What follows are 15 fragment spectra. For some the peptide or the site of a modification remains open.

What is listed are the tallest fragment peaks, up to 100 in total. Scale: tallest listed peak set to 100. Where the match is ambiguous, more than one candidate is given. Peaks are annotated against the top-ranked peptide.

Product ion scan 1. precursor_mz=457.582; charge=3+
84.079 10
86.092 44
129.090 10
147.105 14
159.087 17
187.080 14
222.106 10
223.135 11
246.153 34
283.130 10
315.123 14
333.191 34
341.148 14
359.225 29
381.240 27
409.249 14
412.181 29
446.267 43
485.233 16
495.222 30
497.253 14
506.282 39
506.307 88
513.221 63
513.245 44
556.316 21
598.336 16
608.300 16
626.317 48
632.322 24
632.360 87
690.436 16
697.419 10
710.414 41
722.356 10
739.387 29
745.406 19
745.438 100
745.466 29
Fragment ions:
84.079	imm(K-NH3)
333.191	y2
412.181	internal-PDQA
485.233	a5
495.222	b5-H2O
513.221	b5
608.300	b6-H2O
626.317	b6
632.360	y4
739.387	b7
745.438	y5
Ranking: {"TPDQAILWLWK": "fairly confident"}
Organism: Homo sapiens
Neutral mass: 1369.724 Da

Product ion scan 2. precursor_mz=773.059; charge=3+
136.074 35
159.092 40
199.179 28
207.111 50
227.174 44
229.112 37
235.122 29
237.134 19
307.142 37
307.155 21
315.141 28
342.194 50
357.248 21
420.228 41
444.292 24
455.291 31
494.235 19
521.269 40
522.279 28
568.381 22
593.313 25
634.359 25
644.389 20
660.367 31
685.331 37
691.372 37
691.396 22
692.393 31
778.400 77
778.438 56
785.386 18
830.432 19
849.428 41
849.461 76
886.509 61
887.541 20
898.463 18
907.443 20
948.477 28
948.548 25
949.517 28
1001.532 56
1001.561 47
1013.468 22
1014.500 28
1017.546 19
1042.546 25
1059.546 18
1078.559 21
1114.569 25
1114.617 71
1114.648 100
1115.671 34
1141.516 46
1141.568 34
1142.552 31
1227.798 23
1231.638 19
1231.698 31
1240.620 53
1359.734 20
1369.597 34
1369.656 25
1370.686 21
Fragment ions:
136.074	imm(Y)
159.092	imm(W)
207.111	a2
307.142	y2
420.228	y3
494.235	internal-HLDQ
521.269	y4
634.359	y5
685.331	b11(2+)
691.372	y6
778.400	y7
785.386	b6
849.461	y8
898.463	b7
1013.468	b8
1059.546	y10-H2O
1114.569	y19-H2O(2+)
1240.620	b10
1369.656	b11
Ranking: {"AYWQVHLDQVEVASGLTLC(cam)K": "confident"}
Organism: Homo sapiens
Neutral mass: 2316.155 Da

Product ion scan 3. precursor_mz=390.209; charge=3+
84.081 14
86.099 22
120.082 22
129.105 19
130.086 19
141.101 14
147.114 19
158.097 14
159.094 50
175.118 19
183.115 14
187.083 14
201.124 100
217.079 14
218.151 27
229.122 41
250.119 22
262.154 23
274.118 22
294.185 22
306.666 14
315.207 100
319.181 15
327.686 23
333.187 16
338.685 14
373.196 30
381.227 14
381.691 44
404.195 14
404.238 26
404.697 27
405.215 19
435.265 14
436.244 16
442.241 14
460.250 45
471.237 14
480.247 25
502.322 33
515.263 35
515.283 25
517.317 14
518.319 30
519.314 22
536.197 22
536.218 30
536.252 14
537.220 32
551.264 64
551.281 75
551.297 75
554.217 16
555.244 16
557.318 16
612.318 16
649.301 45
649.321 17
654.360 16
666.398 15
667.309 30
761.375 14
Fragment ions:
86.099	imm(L/I)
175.118	y1
262.154	y2
274.118	b2
327.686	y6(2+)
442.241	y4-H2O
460.250	y4
515.263	b4
612.318	b5
654.360	y6
Ranking: {"IC(cam)LQPPPTSR": "fairly confident"}
Organism: Homo sapiens
Neutral mass: 1167.605 Da

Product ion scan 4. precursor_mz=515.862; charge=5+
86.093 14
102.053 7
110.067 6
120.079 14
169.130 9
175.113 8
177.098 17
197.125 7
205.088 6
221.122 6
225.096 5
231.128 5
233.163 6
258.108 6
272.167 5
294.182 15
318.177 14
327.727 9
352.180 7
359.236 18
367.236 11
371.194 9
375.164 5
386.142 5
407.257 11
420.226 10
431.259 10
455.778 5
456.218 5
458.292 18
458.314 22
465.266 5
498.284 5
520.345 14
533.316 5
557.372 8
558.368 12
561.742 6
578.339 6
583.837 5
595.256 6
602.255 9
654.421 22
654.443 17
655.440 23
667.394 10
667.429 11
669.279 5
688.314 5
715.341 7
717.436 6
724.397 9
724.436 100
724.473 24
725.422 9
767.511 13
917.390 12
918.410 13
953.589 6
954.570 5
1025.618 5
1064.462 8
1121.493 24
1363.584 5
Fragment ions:
120.079	imm(F)
258.108	internal-AGE
359.236	y3
458.314	y4
557.372	y5
602.255	b5
654.421	y6
715.341	b6
767.511	y7
917.390	b8
953.589	y9
1064.462	b9
1121.493	b10
Ranking: {"TFSHELSDFGLESTAGEIPVVAIR": "fairly confident"}
Organism: Homo sapiens
Neutral mass: 2574.274 Da

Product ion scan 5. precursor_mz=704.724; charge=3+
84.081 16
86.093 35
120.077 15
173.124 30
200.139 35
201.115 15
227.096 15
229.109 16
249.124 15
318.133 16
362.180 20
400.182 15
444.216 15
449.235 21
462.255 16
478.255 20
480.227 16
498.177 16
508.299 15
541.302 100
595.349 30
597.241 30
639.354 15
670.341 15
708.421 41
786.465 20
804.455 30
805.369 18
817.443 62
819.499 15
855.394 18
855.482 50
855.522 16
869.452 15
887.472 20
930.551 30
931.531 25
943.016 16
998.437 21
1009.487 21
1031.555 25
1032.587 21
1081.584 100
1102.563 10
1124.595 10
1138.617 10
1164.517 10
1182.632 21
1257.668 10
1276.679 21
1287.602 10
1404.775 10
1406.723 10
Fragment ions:
84.081	imm(K-NH3)
86.093	imm(L/I)
120.077	imm(F)
200.139	a2
249.124	internal-TF
449.235	internal-FIST
508.299	y4
541.302	y9(2+)
595.349	y5
639.354	y11-H2O(2+)
708.421	y6
817.443	b7
855.482	y7
930.551	b8
943.016	y16(2+)
1081.584	y9
1182.632	y10
1257.668	b11
1404.775	b12
Ranking: {"NLPLHELITPEFISTFIK": "fairly confident"}
Organism: Homo sapiens
Neutral mass: 2111.150 Da

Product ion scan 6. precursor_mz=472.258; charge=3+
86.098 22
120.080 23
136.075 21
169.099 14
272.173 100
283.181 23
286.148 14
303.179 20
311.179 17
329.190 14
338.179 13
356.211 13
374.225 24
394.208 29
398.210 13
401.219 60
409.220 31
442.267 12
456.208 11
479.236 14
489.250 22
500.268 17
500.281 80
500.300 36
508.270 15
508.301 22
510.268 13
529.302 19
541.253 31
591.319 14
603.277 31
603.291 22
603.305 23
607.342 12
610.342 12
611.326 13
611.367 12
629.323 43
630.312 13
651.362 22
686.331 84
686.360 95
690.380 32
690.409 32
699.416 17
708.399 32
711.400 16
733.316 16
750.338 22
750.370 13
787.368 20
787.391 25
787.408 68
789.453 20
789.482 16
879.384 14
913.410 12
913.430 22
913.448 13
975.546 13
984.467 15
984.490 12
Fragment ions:
86.098	imm(L/I)
272.173	y2
311.179	b4-H2O
329.190	b4
394.208	y7(2+)
401.219	y3
442.267	b5
500.281	y4
529.302	b6
591.319	y11-H2O(2+)
611.326	y5-H2O
629.323	y5
686.360	y6
711.400	b8-H2O
787.391	y7
Ranking: {"GGTLLSVTGEVEPR": "confident"}
Neutral mass: 1413.752 Da

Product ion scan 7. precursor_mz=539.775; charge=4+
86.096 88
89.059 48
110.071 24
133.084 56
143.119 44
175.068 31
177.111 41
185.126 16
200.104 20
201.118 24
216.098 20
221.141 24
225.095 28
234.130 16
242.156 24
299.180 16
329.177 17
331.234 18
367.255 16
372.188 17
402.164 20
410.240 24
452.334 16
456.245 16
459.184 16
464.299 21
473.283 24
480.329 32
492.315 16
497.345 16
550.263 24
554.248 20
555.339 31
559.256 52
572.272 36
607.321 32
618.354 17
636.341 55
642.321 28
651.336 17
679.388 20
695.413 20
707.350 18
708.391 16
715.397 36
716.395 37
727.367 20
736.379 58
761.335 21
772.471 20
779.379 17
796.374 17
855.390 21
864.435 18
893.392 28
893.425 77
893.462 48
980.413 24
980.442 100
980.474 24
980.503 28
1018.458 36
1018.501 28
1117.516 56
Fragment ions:
86.096	imm(L/I)
110.071	imm(H)
175.068	a2
200.104	internal-GAA
216.098	internal-SGA
402.164	b5
473.283	y4
550.263	y9-H2O(2+)
554.248	b7-H2O
559.256	y9(2+)
572.272	b7
636.341	y5
642.321	y11-H2O(2+)
651.336	y11(2+)
727.367	y13-H2O(2+)
736.379	y13(2+)
796.374	y6
893.425	y7
980.474	y8
1117.516	y9
Ranking: {"DSGAALGLGIALHSPC(cam)YAQVR": "confident"}
Organism: Homo sapiens
Neutral mass: 2155.071 Da

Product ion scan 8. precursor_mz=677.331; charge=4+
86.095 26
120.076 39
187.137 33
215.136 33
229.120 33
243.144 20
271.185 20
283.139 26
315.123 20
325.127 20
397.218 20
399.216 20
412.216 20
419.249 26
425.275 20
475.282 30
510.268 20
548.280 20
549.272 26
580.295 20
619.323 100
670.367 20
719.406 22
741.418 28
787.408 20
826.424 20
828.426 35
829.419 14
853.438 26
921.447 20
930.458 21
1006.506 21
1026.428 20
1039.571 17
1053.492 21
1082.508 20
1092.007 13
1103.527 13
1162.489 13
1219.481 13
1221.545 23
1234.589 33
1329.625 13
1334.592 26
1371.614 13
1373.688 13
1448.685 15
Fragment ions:
86.095	imm(L/I)
215.136	b2
419.249	y3
425.275	internal-LTPI
548.280	y4
619.323	y5
829.419	y7-H2O
921.447	b16-H2O(2+)
930.458	b16(2+)
1082.508	y18-NH3(2+)
1234.589	y11
1371.614	y12
Ranking: {"TLTPIIQEYFEHGDTNEVAEMLR": "fairly confident"}
Organism: Homo sapiens
Neutral mass: 2705.295 Da

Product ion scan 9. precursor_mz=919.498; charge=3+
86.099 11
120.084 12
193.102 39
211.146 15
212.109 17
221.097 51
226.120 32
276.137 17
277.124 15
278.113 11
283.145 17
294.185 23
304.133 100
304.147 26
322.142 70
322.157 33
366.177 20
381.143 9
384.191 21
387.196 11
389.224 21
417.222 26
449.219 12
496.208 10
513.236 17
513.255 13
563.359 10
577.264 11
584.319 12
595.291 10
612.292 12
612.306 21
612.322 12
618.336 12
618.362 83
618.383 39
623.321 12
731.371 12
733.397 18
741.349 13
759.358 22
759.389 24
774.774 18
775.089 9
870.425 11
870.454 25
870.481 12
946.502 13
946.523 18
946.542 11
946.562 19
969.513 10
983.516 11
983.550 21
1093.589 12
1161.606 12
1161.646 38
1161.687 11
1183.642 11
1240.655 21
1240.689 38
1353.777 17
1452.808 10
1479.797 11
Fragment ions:
86.099	imm(L/I)
120.084	imm(F)
193.102	a2
221.097	b2
283.145	internal-PQG
294.185	y2
304.133	b3-H2O
322.142	b3
384.191	internal-PQGT
417.222	b4-H2O
513.236	internal-PQGTE
612.306	internal-PQGTEV
612.322	y11-NH3(2+)
618.362	y5
733.397	y6
870.454	y7
983.516	y8
1161.646	y21(2+)
1183.642	y10
1240.655	y11
1353.777	y12
Ranking: {"GYTLPQGTEVFPLLGSILHDPNIFK": "fairly confident"}
Organism: Homo sapiens
Neutral mass: 2755.472 Da

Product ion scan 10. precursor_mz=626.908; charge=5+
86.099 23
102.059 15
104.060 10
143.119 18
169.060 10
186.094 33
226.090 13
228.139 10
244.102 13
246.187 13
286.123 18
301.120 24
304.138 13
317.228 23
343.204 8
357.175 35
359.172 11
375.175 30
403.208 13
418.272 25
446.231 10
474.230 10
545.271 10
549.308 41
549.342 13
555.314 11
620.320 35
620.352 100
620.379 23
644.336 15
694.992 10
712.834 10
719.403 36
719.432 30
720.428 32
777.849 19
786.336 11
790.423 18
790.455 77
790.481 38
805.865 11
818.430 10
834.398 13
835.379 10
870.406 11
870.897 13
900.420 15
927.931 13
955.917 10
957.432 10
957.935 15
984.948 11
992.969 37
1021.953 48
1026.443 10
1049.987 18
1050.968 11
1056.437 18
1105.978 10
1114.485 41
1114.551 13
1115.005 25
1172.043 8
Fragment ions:
86.099	imm(L/I)
169.060	b2-NH3
246.187	y2
301.120	b3
375.175	internal-AMTA
418.272	y4
549.308	y5
620.352	y6
719.403	y7
790.455	y8
870.897	b15(2+)
1049.987	b18(2+)
1105.978	b19-NH3(2+)
1114.485	b19(2+)
Ranking: {"GQDMETEAHQNKLEEMINELAVAMTAVK": "fairly confident"}
Organism: Homo sapiens
Neutral mass: 3129.504 Da

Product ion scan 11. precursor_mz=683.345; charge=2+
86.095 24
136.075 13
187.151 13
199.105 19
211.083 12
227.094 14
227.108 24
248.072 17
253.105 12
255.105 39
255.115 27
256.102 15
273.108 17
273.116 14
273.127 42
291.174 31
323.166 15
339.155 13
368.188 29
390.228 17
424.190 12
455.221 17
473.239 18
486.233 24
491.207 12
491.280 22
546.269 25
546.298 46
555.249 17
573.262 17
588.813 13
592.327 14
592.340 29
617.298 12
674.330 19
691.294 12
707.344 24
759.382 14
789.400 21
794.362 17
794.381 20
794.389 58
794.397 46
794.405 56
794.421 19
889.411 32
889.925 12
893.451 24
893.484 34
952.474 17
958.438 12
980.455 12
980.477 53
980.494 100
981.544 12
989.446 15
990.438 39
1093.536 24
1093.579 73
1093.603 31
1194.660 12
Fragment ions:
86.095	imm(L/I)
255.105	b3-H2O
273.116	b3
368.188	b4-H2O
390.228	y4
455.221	b5-H2O
473.239	b5
491.280	y5
588.813	y12-H2O(2+)
592.327	y6
674.330	p-H2O(2+)
707.344	y7
794.389	y8
893.451	y9
958.438	b10-H2O
980.494	y10
1093.579	y11
Ranking: {"NGTLSVSDTTVGSK": "confident"}
Organism: Homo sapiens
Neutral mass: 1364.675 Da

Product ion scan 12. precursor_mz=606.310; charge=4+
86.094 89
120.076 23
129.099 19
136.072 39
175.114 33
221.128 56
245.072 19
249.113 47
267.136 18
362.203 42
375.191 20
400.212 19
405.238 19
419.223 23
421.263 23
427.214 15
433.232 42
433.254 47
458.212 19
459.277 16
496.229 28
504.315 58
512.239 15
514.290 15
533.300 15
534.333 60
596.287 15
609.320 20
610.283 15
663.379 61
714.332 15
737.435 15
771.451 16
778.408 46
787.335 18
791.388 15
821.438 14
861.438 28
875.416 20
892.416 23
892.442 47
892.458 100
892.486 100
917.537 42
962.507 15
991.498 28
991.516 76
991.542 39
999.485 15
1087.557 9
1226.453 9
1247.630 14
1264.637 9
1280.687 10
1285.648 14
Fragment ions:
86.094	imm(L/I)
221.128	a2
362.203	b3
421.263	y3
534.333	y4
663.379	y5
778.408	y6
875.416	y7-NH3
892.458	y7
991.516	y8
1087.557	y20(2+)
1247.630	y10-NH3
1264.637	y10
Ranking: {"TFIAVPASNSGLC(cam)IVNDELFVR": "fairly confident"}
Organism: Homo sapiens
Neutral mass: 2421.211 Da

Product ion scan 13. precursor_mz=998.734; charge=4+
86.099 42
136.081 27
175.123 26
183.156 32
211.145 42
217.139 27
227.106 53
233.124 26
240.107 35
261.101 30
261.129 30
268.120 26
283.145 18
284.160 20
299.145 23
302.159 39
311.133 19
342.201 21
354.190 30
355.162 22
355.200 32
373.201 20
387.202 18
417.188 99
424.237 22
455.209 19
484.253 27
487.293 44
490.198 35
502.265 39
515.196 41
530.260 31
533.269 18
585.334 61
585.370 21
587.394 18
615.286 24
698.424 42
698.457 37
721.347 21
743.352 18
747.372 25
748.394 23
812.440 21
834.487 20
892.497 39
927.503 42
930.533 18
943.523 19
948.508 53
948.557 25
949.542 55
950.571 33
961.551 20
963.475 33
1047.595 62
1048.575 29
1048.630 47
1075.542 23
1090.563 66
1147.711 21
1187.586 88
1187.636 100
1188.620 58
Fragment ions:
86.099	imm(L/I)
175.123	y1
284.160	b3-H2O
355.200	b4-H2O
373.201	b4
487.293	internal-IIPY
490.198	internal-PYND
585.334	y5
698.424	y6
927.503	y8
963.475	b10
1090.563	y9
1187.586	y10
Ranking: {"TLSAISSSTDPTSYDGFGPFMPGFDIIPYNDLPALER": "tentative"}
Neutral mass: 3990.907 Da

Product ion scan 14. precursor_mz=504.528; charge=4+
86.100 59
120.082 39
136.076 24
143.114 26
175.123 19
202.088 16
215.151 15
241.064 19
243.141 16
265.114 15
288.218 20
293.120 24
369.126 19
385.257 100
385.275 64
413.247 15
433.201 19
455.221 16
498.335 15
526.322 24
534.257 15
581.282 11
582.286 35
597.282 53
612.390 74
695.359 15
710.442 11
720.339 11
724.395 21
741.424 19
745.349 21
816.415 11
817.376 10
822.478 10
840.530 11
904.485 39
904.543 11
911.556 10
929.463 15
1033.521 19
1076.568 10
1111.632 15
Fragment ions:
136.076	imm(Y)
385.257	y3
413.247	b4
498.335	y4
526.322	b5
612.390	y5
724.395	y6-NH3
741.424	y6
822.478	b8-H2O
904.485	y7
1033.521	y8
Ranking: {"GLIEIISNAAEYENIPIR": "fairly confident"}
Organism: Homo sapiens
Neutral mass: 2014.083 Da

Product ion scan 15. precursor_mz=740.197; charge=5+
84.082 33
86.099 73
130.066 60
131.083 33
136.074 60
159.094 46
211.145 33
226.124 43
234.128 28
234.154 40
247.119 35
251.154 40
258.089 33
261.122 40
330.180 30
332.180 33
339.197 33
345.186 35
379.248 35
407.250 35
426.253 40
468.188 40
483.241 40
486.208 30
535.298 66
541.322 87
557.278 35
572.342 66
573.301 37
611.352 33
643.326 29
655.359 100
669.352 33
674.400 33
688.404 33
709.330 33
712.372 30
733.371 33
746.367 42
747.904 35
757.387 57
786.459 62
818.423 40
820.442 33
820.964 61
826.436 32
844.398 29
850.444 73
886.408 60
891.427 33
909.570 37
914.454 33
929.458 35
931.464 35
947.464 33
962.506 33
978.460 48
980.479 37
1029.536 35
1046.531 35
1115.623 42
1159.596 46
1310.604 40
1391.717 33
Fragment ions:
86.099	imm(L/I)
136.074	imm(Y)
159.094	imm(W)
330.180	internal-SNK
535.298	b5
572.342	y5
688.404	y12(2+)
786.459	y7
820.442	y14(2+)
826.436	b8
1029.536	b18(2+)
1115.623	y10
Ranking: {"GVLHQFSGTETNKIWPYVYTLFSNKITPIQSK": "tentative"}
Neutral mass: 3695.949 Da

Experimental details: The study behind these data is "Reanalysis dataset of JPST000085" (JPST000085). This sample is of Homo sapiens origin. iPSC (585A1) protein digest analysed without prefractionation on a 2-m monolithic silica C18 capillary column, TripleTOF 5600; searched with ProteinPilot, X!Tandem and Comet against UniProt/Swiss-Prot human, 1% FDR. The peptides come from proteins digested with trypsin. The measurements were made on TripleTOF 5600.